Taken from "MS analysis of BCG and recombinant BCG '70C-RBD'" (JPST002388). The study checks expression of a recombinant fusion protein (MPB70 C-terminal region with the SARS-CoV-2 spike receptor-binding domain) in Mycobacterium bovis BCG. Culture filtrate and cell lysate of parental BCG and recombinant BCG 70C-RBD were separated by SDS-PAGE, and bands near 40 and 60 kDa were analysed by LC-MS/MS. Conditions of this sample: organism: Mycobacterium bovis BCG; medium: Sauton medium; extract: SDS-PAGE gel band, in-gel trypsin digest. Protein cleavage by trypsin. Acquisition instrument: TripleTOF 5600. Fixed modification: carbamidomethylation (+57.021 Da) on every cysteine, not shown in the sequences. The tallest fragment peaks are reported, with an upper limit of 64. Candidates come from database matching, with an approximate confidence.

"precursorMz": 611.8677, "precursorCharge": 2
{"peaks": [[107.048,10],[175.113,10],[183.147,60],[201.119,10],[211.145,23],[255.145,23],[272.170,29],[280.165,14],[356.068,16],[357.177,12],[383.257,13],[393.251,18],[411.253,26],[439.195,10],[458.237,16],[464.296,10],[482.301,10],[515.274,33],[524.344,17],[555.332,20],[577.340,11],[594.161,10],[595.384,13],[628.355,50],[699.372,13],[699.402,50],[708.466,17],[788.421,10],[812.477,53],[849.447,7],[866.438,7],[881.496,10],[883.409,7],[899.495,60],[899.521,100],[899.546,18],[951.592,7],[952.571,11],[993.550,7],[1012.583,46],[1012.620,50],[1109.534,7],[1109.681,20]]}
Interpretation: LPISLALGWPR
Certainty: 0.99
Next best: -
Chemical formula: C59H95N15O13
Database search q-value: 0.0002
Stretches of unproven order: G8-W9, P10-R11
What each peak is: 183.147 a2, 211.145 b2, 255.145 y2-NH3, 272.170 y2, 393.251 b4-H2O, 411.253 b4, 482.301 int PISLA, 515.274 y4, 524.344 b5, 555.332 y10++, 595.384 b6, 628.355 y5, 699.402 y6, 708.466 b7, 812.477 y7, 881.496 y8-H2O, 899.521 y8, 1012.583 y9